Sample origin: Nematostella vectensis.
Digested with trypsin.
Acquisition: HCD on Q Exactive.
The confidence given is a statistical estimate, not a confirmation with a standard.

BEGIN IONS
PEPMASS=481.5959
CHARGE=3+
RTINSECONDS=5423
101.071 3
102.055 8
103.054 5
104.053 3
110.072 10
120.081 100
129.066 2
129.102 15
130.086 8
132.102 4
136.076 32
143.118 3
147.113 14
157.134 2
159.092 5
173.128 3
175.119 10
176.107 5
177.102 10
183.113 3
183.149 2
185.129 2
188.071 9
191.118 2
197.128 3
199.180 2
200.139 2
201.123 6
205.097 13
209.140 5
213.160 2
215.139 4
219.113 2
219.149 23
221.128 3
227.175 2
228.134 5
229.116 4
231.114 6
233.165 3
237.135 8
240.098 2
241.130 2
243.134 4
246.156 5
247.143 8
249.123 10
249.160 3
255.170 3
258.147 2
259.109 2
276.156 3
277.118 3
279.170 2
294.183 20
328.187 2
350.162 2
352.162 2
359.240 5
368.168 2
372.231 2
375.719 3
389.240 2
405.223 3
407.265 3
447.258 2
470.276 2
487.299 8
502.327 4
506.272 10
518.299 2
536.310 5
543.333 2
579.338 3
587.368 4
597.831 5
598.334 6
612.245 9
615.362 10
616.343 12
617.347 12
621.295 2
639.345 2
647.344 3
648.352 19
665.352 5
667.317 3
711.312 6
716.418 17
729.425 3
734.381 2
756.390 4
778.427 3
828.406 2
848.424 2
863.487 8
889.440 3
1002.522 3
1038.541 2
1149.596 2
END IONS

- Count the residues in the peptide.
  Length: 11 residues.

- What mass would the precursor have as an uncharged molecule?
  The calculation (m/z − 1.00728) × 3 returns 1441.766 Da.

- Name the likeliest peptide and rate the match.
  FTRPLYEELFK
Probability correct: 99%
Competing matches: none close

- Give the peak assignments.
  147.113 = y1, 294.183 = y2, 407.265 = y3, 536.310 = y4, 665.352 = y5, 828.406 = y6, 1038.541 = y8, 597.831 = y9^2, 648.352 = y10^2, 249.123 = b2, 405.223 = b3, 615.362 = b5, 778.427 = b6, 1149.596 = b9, 129.102 = y1-18, 130.086 = y1-17, 518.299 = y4-18, 647.344 = y5-18, 639.345 = y10-18^2, 231.114 = b2-18, 243.134 = b4-17^2, 598.334 = b5-17, 221.128 = a2, 587.368 = a5, 102.055 = imm(E), 120.081 = imm(F), 136.076 = imm(Y)

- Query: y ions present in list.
  y1, y2, y3, y4, y5, y6, y8, y9 and y10.

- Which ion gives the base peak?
  m/z 120.081 is imm(F): the immonium ion of phenylalanine.

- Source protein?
  Leukotriene A(4) hydrolase (NEMVEDRAFT_v1g247046, A7SS27), residues 570 to 580.